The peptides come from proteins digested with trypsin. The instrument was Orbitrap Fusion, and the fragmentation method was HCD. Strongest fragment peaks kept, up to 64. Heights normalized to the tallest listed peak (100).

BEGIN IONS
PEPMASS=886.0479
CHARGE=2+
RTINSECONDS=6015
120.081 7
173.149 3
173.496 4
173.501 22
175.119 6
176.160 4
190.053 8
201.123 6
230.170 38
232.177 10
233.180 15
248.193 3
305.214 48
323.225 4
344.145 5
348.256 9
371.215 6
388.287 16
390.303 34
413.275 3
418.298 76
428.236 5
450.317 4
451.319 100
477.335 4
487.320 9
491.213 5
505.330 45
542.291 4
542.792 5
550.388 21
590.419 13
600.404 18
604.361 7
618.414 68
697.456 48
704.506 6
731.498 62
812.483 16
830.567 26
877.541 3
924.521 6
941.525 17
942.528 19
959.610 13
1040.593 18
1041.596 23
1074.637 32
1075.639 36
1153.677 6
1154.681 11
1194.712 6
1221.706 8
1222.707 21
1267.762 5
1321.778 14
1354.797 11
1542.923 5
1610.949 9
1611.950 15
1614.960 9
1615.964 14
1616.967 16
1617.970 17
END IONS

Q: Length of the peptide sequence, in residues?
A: 10 residues long.

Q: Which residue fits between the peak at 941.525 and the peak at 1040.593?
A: The distance between the peaks is 99.068, which fits the residue mass of valine (V), 99.068.

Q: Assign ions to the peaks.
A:
451.319,y_1 +K(+304.21)
550.388,y_2 +V
697.456,y_3 +F
812.483,y_4 +D
941.525,y_5 +E
1040.593,y_6 +V
1153.677,y_7 +I
418.298,b_1 +(+304.21)-L
505.330,b_2 +S
618.414,b_3 +L
731.498,b_4 +I
830.567,b_5 +V
959.610,b_6 +E
1074.637,b_7 +D
1221.706,b_8 +F
487.320,b_2-H2O
600.404,b_3-H2O
390.303,a_1
477.335,a_2
590.419,a_3
201.123,int. SL
344.145,int. VED
413.275,int. SLIV
491.213,int. VEDF
120.081,immonium F
305.214,tag ion
942.528,y_5 iso1
1041.596,y_6 iso1
1075.639,b_7 iso1

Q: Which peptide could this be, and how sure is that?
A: (+304.21)-LSLIVEDFVK(+304.21)
Confidence: high

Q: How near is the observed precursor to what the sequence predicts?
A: The computed m/z is 886.0467; the error is therefore +1.4 ppm.

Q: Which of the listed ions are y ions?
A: y1, y2, y3, y4, y5, y6 and y7.

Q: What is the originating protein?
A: Glutamine amidotransferase-like class 1 domain-containing protein 1 (Gatd1, M0R4Z8), residues 229 to 238.